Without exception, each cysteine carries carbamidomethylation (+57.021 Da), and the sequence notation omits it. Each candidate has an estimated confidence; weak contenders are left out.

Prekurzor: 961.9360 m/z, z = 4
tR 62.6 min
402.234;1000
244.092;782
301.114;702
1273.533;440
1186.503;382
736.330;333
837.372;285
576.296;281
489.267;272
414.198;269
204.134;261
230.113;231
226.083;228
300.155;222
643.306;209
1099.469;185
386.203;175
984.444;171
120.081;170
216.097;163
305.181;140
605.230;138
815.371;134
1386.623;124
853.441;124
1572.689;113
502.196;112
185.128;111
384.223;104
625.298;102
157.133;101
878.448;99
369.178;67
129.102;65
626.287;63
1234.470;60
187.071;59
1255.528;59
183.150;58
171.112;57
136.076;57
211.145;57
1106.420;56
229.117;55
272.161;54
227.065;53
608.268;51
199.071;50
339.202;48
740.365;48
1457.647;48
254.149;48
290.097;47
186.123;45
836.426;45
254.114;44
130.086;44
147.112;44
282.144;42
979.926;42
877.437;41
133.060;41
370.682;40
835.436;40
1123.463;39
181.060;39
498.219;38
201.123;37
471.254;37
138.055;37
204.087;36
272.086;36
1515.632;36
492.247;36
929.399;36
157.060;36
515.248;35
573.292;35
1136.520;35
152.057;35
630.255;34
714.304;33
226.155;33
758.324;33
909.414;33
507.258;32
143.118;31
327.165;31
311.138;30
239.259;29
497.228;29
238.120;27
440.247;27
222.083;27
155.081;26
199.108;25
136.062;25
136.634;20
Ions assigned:
147.112: y1
204.134: y2
305.181: y3
402.234: y4
489.267: y5
576.296: y6
736.330: y7
837.372: y8
984.444: y9
1099.469: y10
1186.503: y11
1273.533: y12
1386.623: y13
1572.689: y15
244.092: b2
301.114: b3
414.198: b4
515.248: b5
643.306: b6
740.365: b7
853.441: b8
1457.647: b13
979.926: b18^2+
129.102: y1-18
130.086: y1-17
186.123: y2-18
384.223: y4-18
471.254: y5-18
1255.528: y12-18
226.083: b2-18
227.065: b2-17
497.228: b5-18
498.219: b5-17
625.298: b6-18
626.287: b6-17
835.436: b8-18
836.426: b8-17
216.097: a2
386.203: a4
143.118: internal GI-28
157.133: internal AI-28
171.112: internal GI
183.150: internal PL-28
185.128: internal AI
187.071: internal EG
199.108: internal PT
201.123: internal LS
211.145: internal PL
226.155: internal PK
229.117: internal ID
230.113: internal TQ
254.149: internal GIT-18
272.086: internal SSD-18
272.161: internal GIT
282.144: internal EGI-18
290.097: internal SSD
300.155: internal EGI
327.165: internal TQP
339.202: internal QPL
440.247: internal ITQP
502.196: internal PMGTD
605.230: internal PDS[+79.9663]PK
630.255: internal PMGTDQ
120.081: immonium F
Best candidate: NEGITQPLPDS[+79.9663]PKPMGTDQAIDALSSDFTCSSPTGK via the M+2 peak 98%
Molecular formula: C158H253N42O63PS2 | Calculated monoisotopic mass: 3841.7064 Da | From protein: Calpastatin (Cast, P51125) | Protein positions: 293-328 | Neutral mass: 3843.715 Da (M+2 peak) | Residues the ladder does not order: N1-E2, P9-K13, P14-D18, Q19-I21, D22-A23

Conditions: Organism(s): Mus musculus. Conditions of this sample: material: CD11b+ myeloid bone marrow cells; genotype: Ptpn11 D61G heterozygous; time: 2 h; medium: serum-free medium; extract: TiO2-enriched phosphopeptides. For digestion, trypsin was used. Which instrument? Q Exactive.